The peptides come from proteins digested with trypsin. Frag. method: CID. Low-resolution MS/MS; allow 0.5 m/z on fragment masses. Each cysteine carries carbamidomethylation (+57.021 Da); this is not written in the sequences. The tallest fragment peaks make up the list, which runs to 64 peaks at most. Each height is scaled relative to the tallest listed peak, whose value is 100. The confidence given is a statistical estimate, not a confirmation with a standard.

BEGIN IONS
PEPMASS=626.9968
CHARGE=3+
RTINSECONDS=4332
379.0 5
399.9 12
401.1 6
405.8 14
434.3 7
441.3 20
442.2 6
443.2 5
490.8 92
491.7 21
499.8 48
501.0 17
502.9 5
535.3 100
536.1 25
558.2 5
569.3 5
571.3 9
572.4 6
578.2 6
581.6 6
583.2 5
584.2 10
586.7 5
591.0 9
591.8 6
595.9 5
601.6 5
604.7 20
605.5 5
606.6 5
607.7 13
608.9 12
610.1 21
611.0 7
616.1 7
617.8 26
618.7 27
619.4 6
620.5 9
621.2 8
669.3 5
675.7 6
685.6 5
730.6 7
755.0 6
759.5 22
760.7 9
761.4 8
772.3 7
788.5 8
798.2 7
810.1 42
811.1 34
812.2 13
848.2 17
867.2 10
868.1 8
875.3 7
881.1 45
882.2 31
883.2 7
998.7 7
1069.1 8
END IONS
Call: PAPAYAVAGSIAPYFVER - 0.90
Chemical formula: C89H131N21O24
Precursor mass error: +0.5 ppm
Explained intensity: 45%
Observed mass: 1877.969 Da
Residues whose order the peaks leave open: P1-G9, S10-I11, Y14-V16, E17-R18
Identified fragments: 399.9: b9++, 441.3: y7++, 490.8: b11-H2O++, 499.8: b11++ or b5, 535.3: b12++, 584.2: b13++, 788.5: b16++, 798.2: b9, 810.1: y6, 867.2: b10-H2O, 881.1: y7, 882.2: y7 isotope